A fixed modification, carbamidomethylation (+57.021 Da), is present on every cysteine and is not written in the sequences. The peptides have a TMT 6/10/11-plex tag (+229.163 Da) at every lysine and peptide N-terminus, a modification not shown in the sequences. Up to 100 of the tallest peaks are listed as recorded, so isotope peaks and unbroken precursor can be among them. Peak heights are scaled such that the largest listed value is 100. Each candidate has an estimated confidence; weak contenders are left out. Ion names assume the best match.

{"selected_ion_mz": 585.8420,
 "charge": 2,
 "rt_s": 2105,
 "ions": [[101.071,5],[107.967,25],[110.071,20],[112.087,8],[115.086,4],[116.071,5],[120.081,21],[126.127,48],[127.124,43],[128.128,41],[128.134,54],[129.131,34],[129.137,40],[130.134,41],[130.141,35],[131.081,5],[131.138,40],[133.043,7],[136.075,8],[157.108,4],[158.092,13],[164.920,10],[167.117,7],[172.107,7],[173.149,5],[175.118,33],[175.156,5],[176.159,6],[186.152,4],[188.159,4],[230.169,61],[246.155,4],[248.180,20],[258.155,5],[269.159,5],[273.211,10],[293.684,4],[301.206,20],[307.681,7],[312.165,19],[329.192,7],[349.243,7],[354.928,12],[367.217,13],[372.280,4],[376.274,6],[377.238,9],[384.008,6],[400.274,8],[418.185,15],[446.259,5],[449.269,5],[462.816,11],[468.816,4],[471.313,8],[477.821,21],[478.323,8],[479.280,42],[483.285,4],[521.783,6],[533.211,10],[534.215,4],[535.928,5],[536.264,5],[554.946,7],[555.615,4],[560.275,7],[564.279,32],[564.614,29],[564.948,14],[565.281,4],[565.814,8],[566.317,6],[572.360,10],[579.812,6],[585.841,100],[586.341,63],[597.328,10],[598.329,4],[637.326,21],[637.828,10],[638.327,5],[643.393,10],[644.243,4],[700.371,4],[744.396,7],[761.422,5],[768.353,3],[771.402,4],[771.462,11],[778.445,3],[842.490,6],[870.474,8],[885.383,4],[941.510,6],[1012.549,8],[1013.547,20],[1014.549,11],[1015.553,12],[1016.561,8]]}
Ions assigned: 175.118 -> y1 | 329.192 -> y3 | 700.371 -> y7 | 771.402 -> y8 | 870.474 -> y9 | 301.206 -> b1 | 400.274 -> b2 | 471.313 -> b3 | 572.360 -> b4 | 643.393 -> b5 | 842.490 -> b7 | 157.108 -> y1-H2O | 158.092 -> y1-NH3 | 312.165 -> y3-NH3 | 273.211 -> a1 | 372.280 -> a2 | 585.841 -> p++ | 101.071 -> imm Q | 112.087 -> imm R-NH3 | 230.169 -> cleaved tag | 126.127 -> reporter | 127.124 -> reporter | 128.128 -> reporter | 128.134 -> reporter | 129.131 -> reporter | 129.137 -> reporter | 130.134 -> reporter | 130.141 -> reporter | 131.138 -> reporter | 586.341 -> p++ 13C
Peptide: AVATAQAPGR
How sure: very strong, 99%
Alternative assignments: none
Modified residues: only the fixed ones
Chemical formula: C47[13C]4H88N15[15N]O15
Error: -2.1 ppm
Bond coverage: 7 of 9
Protein match: Telomerase protein component 1 (Tep1, P97499)
Protein positions: 2319-2328

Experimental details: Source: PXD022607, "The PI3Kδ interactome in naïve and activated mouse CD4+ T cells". The biological source of the sample is Mus musculus. Sample conditions: material: CD4+ T cell blasts; extract: streptavidin affinity purification; mixed: p110δ-AviTag vs control pull-down, unstimulated vs TCR-stimulated. Proteins were digested with trypsin. MS/MS on Q Exactive Plus, fragmentation by HCD.